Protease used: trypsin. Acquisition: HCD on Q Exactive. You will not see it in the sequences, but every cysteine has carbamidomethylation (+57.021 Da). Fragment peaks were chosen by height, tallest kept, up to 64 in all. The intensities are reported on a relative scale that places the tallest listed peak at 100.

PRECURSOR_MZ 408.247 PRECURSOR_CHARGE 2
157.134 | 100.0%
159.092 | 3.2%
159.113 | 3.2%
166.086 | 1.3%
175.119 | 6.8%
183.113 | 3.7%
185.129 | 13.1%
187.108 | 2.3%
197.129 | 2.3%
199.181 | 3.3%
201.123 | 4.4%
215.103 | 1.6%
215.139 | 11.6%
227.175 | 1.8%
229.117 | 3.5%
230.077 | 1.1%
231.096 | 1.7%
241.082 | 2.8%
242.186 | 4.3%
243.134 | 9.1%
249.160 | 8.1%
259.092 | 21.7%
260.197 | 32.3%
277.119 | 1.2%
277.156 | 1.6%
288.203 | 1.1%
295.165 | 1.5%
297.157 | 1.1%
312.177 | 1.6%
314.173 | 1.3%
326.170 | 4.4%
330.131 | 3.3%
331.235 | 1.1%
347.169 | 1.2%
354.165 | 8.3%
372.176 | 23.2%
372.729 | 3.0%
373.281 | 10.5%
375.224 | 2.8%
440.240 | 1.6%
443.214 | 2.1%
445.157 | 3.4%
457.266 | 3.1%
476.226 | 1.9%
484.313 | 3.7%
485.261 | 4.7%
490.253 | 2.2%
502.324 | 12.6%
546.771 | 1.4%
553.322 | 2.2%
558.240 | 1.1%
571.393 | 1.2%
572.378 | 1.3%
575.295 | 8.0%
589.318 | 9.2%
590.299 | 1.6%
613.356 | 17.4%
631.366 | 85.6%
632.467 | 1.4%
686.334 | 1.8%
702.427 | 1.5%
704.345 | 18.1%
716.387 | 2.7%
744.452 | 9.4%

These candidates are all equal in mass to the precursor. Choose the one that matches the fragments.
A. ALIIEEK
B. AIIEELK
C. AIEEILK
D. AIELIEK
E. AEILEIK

Option C. b and y ions with a match: 4 for A, 5 for B, 9 for C, 6 for D and 5 for E.

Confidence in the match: confident, 99%
Annotated peaks:
mz,ion
157.134,a(2)
631.366,y(5)
260.197,y(2)
372.176,IEE internal
259.092,EE internal
613.356,y(5)-H2O
185.129,b(2)
502.324,y(4)
215.139,IE-CO internal
373.281,y(3)
744.452,y(6)
243.134,IE internal
354.165,IEE-H2O internal
485.261,IEEI internal
242.186,y(2)-H2O
484.313,y(4)-H2O
199.181,IL-CO internal
372.729,y(6)++
241.082,EE-H2O internal
443.214,b(4)
227.175,IL internal
231.096,EE-CO internal
314.173,b(3)